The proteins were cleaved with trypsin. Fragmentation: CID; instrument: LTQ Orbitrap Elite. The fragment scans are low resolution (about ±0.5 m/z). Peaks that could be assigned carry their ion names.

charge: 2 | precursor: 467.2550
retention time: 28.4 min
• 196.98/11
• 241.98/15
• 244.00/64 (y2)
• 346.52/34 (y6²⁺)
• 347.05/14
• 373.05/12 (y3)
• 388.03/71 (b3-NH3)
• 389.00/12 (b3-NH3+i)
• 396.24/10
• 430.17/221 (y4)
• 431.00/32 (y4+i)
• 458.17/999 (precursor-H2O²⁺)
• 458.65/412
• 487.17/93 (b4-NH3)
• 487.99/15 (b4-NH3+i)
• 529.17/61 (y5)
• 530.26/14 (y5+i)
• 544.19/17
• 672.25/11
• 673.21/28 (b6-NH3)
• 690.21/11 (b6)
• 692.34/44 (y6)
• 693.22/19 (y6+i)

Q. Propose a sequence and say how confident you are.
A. QLYVGEPK (very high)